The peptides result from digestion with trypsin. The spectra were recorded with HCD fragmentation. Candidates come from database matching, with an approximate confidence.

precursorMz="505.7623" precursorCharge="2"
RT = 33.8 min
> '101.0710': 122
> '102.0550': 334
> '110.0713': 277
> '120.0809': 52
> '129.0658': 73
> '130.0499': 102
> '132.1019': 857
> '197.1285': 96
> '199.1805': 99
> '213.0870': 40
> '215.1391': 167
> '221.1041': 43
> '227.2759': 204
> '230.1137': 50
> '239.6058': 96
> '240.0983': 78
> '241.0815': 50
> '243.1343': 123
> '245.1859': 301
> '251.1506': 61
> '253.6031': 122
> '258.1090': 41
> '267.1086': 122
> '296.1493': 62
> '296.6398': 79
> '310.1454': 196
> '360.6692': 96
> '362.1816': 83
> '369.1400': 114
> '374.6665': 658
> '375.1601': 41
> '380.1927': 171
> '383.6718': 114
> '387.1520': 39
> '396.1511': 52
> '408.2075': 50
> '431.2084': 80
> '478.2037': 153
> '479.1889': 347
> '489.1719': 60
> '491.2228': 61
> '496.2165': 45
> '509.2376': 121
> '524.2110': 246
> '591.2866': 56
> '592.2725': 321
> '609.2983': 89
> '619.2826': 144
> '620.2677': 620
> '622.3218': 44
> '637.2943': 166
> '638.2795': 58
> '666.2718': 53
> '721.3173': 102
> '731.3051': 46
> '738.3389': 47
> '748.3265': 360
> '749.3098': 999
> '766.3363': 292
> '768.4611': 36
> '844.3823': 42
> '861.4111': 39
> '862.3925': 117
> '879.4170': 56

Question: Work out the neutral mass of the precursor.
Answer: Applying (m/z − 1.00728) × 2 yields 1009.510 Da.

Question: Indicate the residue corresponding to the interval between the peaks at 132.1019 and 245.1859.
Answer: Here the gap is 113.0840, a match for leucine or isoleucine (L/I) with its residue mass of 113.0841.

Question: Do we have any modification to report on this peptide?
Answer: No, none.

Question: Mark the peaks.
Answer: 132.1019 (y1 +I) | 245.1859 (y2 +L) | 258.1090 (b2 +QE) | 387.1520 (b3 +E) | 524.2110 (b4 +H) | 637.2943 (b5 +I) | 766.3363 (b6 +E) | 383.6718 (b6^2+) | 879.4170 (b7 +L) | 240.0983 (b2-H2O) | 241.0815 (b2-NH3) | 369.1400 (b3-H2O) | 253.6031 (b4-H2O^2+) | 619.2826 (b5-H2O) | 620.2677 (b5-NH3) | 310.1454 (b5-H2O^2+) | 748.3265 (b6-H2O) | 749.3098 (b6-NH3) | 374.6665 (b6-H2O^2+) | 375.1601 (b6-NH3^2+) | 861.4111 (b7-H2O) | 862.3925 (b7-NH3) | 431.2084 (b7-H2O^2+) | 101.0710 (a1) | 230.1137 (a2) | 496.2165 (a4) | 609.2983 (a5) | 738.3389 (a6) | 215.1391 (internal-IE-CO) | 243.1343 (internal-IE) | 251.1506 (internal-HI) | 267.1086 (internal-EH) | 362.1816 (internal-EHI-H2O) | 380.1927 (internal-EHI) | 396.1511 (internal-EEH) | 509.2376 (internal-EEHI) | 102.0550 (imm. E) | 110.0713 (imm. H)

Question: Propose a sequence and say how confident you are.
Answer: {"QEEHIELI": 0.99}

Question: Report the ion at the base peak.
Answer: m/z 749.3098: b6-NH3, the first 6 residues (QEEHIE), charge 1+ after loss of ammonia.

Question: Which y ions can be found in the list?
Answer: y1 and y2.